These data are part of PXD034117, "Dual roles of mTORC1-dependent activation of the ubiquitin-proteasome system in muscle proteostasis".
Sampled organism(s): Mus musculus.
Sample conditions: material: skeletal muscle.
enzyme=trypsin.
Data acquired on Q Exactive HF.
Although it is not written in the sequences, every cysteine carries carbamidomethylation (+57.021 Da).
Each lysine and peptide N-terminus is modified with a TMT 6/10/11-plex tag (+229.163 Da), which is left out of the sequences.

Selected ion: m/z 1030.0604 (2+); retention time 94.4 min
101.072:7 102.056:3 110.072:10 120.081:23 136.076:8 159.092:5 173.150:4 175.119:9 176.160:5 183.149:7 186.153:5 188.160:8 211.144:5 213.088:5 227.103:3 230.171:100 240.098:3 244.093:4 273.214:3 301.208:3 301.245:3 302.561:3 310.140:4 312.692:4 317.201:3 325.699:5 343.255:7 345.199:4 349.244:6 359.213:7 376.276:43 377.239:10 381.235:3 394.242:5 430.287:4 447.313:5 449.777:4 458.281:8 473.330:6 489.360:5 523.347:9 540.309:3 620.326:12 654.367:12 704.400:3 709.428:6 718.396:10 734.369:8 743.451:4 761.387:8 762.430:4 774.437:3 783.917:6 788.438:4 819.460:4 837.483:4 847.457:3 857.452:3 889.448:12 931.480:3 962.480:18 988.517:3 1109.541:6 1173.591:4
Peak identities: 376.276 y1 | 523.347 y2 | 709.428 y3 | 837.483 y4 | 377.239 b1 | 620.326 b3 | 734.369 b4 | 847.457 b5 | 962.480 b6 | 1109.541 b7 | 654.367 y8-H2O^2+ | 349.244 a1 | 819.460 a5 | 101.072 Imm-Q | 120.081 Imm-F | 159.092 Imm-W | 230.171 whole tag
Interpretation: FQDNLDFIQWFK
ID confidence: 0.99
Calculated monoisotopic mass: 2058.0980 Da; Taxon: Mus musculus